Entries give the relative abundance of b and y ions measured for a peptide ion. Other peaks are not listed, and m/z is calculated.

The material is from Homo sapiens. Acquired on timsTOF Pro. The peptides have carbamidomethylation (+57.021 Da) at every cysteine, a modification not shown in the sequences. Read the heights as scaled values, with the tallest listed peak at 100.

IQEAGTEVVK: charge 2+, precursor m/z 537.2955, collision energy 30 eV
242.150, 9 = b2+
246.181, 5 = y2+
345.250, 5 = y3+
371.193, 13 = b3+
442.230, 4 = b4+
474.292, 10 = y4+
499.251, 1 = b5+
575.340, 12 = y5+
600.299, 2 = b6+
632.361, 39 = y6+
703.398, 67 = y7+
729.341, 2 = b7+
828.410, 3 = b8+
832.441, 100 = y8+
927.478, 2 = b9+
960.500, 16 = y9+

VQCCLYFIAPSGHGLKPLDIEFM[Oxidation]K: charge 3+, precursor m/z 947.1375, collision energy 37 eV
661.280, 59 = b5+
683.343, 59 = y5+
722.387, 100 = y12++
750.898, 45 = y13++
824.343, 41 = b6+
878.459, 63 = y16++
935.001, 31 = y17++
971.411, 32 = b7+
1079.035, 17 = b19++
1090.066, 76 = y19++
1226.624, 32 = y21++
1306.639, 59 = y22++

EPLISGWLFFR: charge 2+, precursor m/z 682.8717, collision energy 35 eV
227.103, 39 = b2+
322.187, 32 = y2+
340.187, 28 = b3+
453.271, 38 = b4+
469.256, 58 = y3+
540.303, 35 = b5+
582.340, 22 = y4+
768.419, 16 = y5+
783.404, 47 = b7+
825.441, 39 = y6+
912.473, 100 = y7+
1025.557, 26 = y8+
1138.641, 31 = y9+